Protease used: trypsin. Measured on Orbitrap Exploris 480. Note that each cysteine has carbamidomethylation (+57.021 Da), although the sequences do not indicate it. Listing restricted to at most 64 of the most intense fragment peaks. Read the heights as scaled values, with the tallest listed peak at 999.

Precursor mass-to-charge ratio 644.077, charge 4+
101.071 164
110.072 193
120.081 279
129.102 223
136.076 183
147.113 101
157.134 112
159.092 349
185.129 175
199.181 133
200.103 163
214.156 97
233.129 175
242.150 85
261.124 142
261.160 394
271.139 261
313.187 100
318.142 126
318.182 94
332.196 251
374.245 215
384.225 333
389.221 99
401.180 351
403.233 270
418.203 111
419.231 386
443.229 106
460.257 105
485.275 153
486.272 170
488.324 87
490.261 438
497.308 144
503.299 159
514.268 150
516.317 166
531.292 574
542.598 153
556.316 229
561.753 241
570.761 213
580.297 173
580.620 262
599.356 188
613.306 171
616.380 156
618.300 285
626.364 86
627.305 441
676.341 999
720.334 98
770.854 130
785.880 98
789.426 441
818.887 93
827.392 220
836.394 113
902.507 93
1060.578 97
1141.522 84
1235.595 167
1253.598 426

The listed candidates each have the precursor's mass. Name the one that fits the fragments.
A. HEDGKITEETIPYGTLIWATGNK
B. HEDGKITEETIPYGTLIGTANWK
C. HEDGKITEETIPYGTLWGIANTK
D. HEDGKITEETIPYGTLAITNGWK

It is A, HEDGKITEETIPYGTLIWATGNK.

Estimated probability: 99%
Peaks accounted for: 110.072: imm. H, 129.102: y1-H2O, 136.076: imm. Y, 147.113: y1, 159.092: imm. W, 233.129: internal-PY-CO, 261.124: internal-PY, 261.160: y2, 318.142: internal-PYG, 318.182: y3, 419.231: y4, 490.261: y5, 561.753: b10-H2O++, 570.761: b10++, 618.300: b11-H2O++, 627.305: b11++, 676.341: y6, 785.880: b14++, 789.426: y7, 827.392: b15-H2O++, 836.394: b15++, 902.507: y8, 1060.578: y10, 1235.595: b11-H2O, 1253.598: b11